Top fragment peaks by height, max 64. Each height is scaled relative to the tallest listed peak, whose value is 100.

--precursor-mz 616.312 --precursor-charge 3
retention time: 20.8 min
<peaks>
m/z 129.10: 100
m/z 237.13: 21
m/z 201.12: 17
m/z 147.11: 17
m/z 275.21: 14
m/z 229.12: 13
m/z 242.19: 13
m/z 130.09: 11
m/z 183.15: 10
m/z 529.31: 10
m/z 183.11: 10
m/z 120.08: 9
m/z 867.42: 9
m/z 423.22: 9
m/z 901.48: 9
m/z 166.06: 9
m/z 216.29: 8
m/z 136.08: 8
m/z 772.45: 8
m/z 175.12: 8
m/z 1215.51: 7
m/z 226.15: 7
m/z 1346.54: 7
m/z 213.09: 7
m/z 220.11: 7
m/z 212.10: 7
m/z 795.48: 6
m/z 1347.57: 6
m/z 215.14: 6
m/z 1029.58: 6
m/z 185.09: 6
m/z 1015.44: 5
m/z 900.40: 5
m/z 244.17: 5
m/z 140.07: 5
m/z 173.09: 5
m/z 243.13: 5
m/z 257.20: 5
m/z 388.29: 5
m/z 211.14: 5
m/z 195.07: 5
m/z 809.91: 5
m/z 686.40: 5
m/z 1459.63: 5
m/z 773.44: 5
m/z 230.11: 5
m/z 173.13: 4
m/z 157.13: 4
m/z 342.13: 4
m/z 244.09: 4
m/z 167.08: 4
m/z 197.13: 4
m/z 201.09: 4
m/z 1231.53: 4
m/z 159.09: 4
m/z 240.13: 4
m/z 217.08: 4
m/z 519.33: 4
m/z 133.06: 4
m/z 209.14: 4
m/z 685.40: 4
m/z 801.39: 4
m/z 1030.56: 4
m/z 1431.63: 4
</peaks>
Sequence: IDQELREEDEAMLKK (confidence 0.90)
Formula: C77H131N21O29S
Theoretical neutral mass: 1845.9142 Da
Matched intensity: 40%
Bond coverage: 6 of 14
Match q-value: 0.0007
Source protein: Uncharacterized protein (AA0117_g9792, A0A177DLT8)
Position in protein: 99-113
Fragment matches: {"y1+": 147.11, "y2+": 275.21, "y3+": 388.29, "y4+": 519.33, "y13++": 809.91, "y14++": 867.42, "b2+": 229.12, "b12+": 1459.63, "y1-H2O+": 129.10, "y1-NH3+": 130.09, "y2-H2O+": 257.20, "y13-NH3++": 801.39, "a2+": 201.12, "a12+": 1431.63}

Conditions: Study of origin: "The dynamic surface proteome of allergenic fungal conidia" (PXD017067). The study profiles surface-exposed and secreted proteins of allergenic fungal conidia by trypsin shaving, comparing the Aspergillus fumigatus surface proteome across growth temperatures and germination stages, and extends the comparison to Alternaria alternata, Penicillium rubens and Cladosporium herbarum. Conditions of this sample: organism: Alternaria alternata; material: resting conidia. For digestion, trypsin was used. Recorded on Q Exactive.